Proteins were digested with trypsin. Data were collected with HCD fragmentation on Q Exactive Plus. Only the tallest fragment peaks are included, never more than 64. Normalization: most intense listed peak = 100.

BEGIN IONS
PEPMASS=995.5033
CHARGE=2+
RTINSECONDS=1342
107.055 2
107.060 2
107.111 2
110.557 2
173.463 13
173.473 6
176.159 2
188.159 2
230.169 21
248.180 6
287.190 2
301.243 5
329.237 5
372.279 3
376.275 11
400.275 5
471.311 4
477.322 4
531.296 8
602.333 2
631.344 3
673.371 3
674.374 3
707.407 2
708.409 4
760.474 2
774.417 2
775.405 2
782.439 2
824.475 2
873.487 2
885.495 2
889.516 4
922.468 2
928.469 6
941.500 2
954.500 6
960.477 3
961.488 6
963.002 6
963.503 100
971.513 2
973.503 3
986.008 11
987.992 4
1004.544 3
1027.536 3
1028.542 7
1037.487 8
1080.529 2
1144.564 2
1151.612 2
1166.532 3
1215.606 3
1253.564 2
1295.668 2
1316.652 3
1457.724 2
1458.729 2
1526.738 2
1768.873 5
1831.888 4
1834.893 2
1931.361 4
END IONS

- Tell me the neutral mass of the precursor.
  From (m/z − 1.00728) × 2 we get 1988.992 Da.

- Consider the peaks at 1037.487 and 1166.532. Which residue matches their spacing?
  The step is 129.045; glutamate (E) has residue mass 129.043 and matches it.

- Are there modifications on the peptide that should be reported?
  Yes. The peptide carries the following: a TMT 6/10/11-plex tag on the N-terminus, carbamidomethylation on C4, oxidation on M11 and a TMT 6/10/11-plex tag on K14.

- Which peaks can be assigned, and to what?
  963.503 p-CH4SO²⁺ | 230.169 whole tag | 376.275 y1 | 1037.487 b8 | 400.275 b2 | 471.311 b3 | 889.516 y6-CH4SO | 477.322 y2 | 631.344 b4 | 1215.606 y8 | 372.279 a2 | 1166.532 b9 | 1004.544 y7-CH4SO | 1253.564 b10 | 760.474 y5-CH4SO | 1151.612 y8-CH4SO | 922.468 b7 | 287.190 b1 | 824.475 y5 | 1526.738 y12-CH4SO | 775.405 b6 | 1295.668 y10-CH4SO

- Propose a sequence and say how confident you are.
  (tmt)-GLAC(cam)GSFDESM(ox)LTK(tmt) [99%]

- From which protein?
  Putative heme binding protein (CTHT_0035090, G0S6P2, Chaetomium thermophilum), residues 113 to 126.